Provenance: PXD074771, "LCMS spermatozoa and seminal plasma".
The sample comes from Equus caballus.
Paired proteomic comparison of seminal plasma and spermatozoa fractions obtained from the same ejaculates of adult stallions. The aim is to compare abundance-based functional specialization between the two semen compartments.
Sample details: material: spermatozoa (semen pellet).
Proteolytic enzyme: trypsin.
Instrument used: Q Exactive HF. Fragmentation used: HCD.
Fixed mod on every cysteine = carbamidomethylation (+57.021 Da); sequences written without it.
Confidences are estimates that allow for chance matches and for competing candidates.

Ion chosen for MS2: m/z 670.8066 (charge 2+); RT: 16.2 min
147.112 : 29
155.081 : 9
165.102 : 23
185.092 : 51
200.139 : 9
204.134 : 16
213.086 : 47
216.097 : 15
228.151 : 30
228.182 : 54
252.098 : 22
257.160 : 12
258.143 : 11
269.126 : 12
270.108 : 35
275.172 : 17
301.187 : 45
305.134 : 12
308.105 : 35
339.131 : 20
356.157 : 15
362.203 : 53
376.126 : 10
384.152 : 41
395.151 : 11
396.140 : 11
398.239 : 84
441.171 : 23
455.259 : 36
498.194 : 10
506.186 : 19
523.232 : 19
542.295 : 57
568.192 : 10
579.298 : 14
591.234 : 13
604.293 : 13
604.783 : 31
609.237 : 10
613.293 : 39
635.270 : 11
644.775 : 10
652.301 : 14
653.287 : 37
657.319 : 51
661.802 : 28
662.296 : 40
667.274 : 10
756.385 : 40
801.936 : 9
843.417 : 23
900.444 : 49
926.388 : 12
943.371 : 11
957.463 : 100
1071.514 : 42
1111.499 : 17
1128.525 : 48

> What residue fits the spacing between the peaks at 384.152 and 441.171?
The match is glycine (G): gap 57.019, residue mass 57.021.

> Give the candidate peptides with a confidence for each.
DPGNGGSVDSGPPGK (near certain)

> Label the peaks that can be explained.
y1+ at 147.11; PG internal at 155.08; a2+ at 185.09; y2+ at 204.13; b2+ at 213.09; b3-H2O+ at 252.10; PGN internal at 269.13; b3+ at 270.11; y3+ at 301.19; a4+ at 356.16; b4+ at 384.15; y4+ at 398.24; b5+ at 441.17; y5+ at 455.26; b6+ at 498.19; y6+ at 542.30; b7-NH3+ at 568.19; y14-H2O++ at 604.29; y14-NH3++ at 604.78; y14++ at 613.29; y7+ at 657.32; parent-H2O++ at 661.80; parent-NH3++ at 662.30; b8-NH3+ at 667.27; y8+ at 756.39; y9+ at 843.42; y10+ at 900.44; b11+ at 943.37; y11+ at 957.46; y12+ at 1071.51; y13-NH3+ at 1111.50; y13+ at 1128.53

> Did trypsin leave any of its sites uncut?
No, none.